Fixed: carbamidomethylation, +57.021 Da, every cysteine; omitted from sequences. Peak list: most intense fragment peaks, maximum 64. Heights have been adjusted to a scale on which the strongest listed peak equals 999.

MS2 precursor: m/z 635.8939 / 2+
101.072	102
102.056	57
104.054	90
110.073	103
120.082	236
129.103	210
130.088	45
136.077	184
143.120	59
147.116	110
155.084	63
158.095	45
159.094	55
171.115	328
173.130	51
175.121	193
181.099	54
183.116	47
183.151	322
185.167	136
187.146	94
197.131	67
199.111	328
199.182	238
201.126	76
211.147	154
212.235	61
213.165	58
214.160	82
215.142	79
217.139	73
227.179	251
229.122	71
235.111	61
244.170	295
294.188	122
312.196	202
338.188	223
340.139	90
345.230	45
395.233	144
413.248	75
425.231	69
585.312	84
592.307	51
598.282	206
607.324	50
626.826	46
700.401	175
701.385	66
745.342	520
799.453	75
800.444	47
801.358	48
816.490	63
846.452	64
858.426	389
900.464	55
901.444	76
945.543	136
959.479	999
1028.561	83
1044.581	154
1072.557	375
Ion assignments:
m/z 227.179: b2
m/z 199.182: a2
m/z 129.103: y1-H2O
m/z 700.401: y6-NH3
m/z 1044.581: y9
m/z 945.543: y8
m/z 101.072: imm(Q)
m/z 799.453: y7-NH3
m/z 816.490: y7
m/z 102.056: imm(E)
m/z 130.088: y1-NH3
Ranked matches:
- LLVEVQLLESK, probability 45%
Precursor neutral mass: 1269.773 Da

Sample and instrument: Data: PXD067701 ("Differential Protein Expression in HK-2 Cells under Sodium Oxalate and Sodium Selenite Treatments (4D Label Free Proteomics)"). The sample is from Homo sapiens. Sample conditions: strain: HK-2; material: cells. Proteins were cut into peptides with trypsin. Tandem mass spectra were obtained on Q Exactive by means of HCD fragmentation.